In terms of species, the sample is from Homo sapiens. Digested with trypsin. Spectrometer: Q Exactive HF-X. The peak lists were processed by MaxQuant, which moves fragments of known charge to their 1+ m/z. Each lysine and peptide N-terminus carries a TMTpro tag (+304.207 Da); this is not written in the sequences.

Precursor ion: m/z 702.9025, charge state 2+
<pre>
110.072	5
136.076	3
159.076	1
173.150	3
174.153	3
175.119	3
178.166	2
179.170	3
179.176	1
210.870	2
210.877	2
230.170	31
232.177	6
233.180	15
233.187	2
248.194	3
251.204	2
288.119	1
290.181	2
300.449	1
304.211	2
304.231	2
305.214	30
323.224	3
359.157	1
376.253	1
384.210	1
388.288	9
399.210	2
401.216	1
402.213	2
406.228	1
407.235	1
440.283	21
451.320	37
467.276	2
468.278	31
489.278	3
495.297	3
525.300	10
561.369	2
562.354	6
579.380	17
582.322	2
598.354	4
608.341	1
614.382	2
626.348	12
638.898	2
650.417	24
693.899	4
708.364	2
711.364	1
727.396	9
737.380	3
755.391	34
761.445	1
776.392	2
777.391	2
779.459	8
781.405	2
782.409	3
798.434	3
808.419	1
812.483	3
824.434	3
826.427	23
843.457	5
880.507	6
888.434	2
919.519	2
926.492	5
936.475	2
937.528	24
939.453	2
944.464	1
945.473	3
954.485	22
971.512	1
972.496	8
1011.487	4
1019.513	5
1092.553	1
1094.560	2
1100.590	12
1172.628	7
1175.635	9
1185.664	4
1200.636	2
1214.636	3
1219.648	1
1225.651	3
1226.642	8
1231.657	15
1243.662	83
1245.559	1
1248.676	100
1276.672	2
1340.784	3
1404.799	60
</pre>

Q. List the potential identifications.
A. YGTEAQK
Probability correct: 0.99

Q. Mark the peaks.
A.
136.076,imm. Y
288.119,internal GTE
305.214,intact tag
359.157,internal GTEA
440.283,a1
451.320,y1
468.278,b1
525.300,b2
561.369,y2-H2O
562.354,y2-NH3
579.380,y2
598.354,a3
608.341,b3-H2O
626.348,b3
650.417,y3
693.899,precursor-H2O 2+
727.396,a4
737.380,b4-H2O
755.391,b4
761.445,y4-H2O
779.459,y4
798.434,a5
808.419,b5-H2O
826.427,b5
880.507,y5
919.519,y6-H2O
926.492,a6
936.475,b6-H2O
937.528,y6
954.485,b6
1404.799,precursor

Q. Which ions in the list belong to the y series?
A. y1, y2, y3, y4, y5 and y6.

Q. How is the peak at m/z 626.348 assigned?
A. The peak at m/z 626.348 comes from b3, that is, the first 3 residues (YGT), charge 1+.

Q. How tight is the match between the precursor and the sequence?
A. With a calculated m/z of 702.9026, the error comes to -0.1 ppm.